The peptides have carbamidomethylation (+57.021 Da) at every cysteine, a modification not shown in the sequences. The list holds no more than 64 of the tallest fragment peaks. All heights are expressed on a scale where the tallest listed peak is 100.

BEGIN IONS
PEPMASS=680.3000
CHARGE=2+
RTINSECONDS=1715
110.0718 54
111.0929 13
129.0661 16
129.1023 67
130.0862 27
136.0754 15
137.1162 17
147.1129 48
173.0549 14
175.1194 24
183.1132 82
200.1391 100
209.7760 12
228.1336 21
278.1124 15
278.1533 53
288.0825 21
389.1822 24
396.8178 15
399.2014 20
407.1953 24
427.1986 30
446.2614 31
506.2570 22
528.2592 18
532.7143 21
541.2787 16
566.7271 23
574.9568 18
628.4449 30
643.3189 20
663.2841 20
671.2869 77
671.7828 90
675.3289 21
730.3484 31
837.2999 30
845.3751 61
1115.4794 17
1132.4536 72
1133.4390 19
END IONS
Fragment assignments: immonium H = 110.0718, y1-18 = 129.1023, y1-17 = 130.0862, y1 = 147.1129, internal-DG = 173.0549, a2 = 200.1391, b2 = 228.1336, y2 = 278.1533, internal-DGD = 288.0825, y3-18 = 389.1822, y3 = 407.1953, y4 = 506.2570, b10-18^2 = 532.7143, y10^2 = 566.7271, y5 = 643.3189, p-18^2 = 671.2869, p-17^2 = 671.7828, y6 = 730.3484, b8-17 = 837.2999, y7 = 845.3751, y10 = 1132.4536
Best candidate: QVDGDN(+0.98)SHVEMK
Certainty: very high
Lower-ranked matches: none close
Modifications: deamidation on N6
Chemical formula: C54H86N16O23S
Calculated monoisotopic mass: 1358.5772 Da
Taxon: Homo sapiens
Order not fixed by the main ion series: Q1-V2, D3-D5

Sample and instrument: The material is from Homo sapiens. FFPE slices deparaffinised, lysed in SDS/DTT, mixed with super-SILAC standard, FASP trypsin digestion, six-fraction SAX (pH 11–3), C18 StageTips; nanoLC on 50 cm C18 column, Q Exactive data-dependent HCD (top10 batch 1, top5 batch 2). Recorded for this sample: material: formalin-fixed paraffin-embedded tumor tissue; clinical group: diffuse large B-cell lymphoma; mixed: patient tumor and super-SILAC cell line standard; extract: tryptic peptides, strong anion exchange fractionation. Digested with trypsin. The technique used to fragment the peptides was HCD.